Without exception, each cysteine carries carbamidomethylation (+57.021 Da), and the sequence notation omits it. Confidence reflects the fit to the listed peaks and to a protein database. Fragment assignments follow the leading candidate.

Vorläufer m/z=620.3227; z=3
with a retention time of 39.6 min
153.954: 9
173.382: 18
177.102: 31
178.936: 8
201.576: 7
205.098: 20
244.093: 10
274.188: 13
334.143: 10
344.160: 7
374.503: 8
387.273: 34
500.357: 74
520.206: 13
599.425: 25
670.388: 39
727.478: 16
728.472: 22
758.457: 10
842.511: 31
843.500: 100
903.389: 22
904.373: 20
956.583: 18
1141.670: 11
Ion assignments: 274.188 = y2 | 387.273 = y3 | 500.357 = y4 | 599.425 = y5 | 728.472 = y6 | 843.500 = y7 | 956.583 = y8 | 1141.670 = y10 | 670.388 = y12^2 | 205.098 = b2 | 334.143 = b3 | 520.206 = b5 | 903.389 = b9 | 177.102 = a2
Leading candidate: GFEGEPTNAIDQ(deam)VILVR
ID confidence: high
Calculated mass: 1857.9472 Da | Mass error: -0.5 ppm | Matched intensity: 75% | Bonds covered: 11 of 16 | Protein: Cytochrome bc1 complex Rieske iron-sulfur subunit (aioB, A0A0D8FXA0) | Protein positions: 180-196 | Taxon: Ferrimicrobium acidiphilum | Observed mass: 1857.946 Da | Residues the ladder does not order: G1-F2, G4-E5, P6-T7, N8-A9, V16-R17

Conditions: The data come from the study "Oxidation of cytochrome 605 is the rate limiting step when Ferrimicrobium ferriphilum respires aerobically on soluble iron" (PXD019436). Species of origin: Ferrimicrobium acidiphilum DSM 19497. Digestion protease: trypsin. The fragmentation method was HCD, and the measurements were made on Orbitrap Fusion.